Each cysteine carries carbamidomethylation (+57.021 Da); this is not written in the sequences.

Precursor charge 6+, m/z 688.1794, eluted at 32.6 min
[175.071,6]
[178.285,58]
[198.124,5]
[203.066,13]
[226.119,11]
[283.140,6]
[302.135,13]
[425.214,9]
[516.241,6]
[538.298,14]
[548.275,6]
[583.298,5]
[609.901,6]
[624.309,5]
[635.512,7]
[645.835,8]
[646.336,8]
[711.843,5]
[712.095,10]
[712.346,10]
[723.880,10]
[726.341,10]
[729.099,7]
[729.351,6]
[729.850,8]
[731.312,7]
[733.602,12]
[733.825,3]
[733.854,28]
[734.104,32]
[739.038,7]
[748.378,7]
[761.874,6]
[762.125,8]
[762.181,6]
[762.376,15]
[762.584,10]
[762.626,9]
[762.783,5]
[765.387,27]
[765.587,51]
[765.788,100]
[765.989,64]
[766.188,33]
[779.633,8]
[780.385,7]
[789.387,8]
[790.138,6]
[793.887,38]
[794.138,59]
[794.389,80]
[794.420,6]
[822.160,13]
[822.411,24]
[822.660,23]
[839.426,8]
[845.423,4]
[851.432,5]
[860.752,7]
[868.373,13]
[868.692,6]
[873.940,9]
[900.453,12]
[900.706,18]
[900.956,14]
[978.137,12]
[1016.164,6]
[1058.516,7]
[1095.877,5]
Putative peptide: SDVPQGAAILGAISGAHHVHQMAEHYGVPVILHTDHCAK (tentative, 60%)
Measured neutral mass: 4123.033 Da
Peaks accounted for:
- 868.373: y7+
- 203.066: b2+
- 302.135: b3+
- 726.341: b8+
- 723.880: y13++
- 873.940: y15++
- 646.336: y11++ isotope
- 839.426: b9+
- 645.835: y11++
- 731.312: y6+
- 175.071: a2+
- 1095.877: y30+++

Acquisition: This sample is of Escherichia coli origin. Digest: trypsin. Acquisition instrument: Orbitrap Fusion Lumos.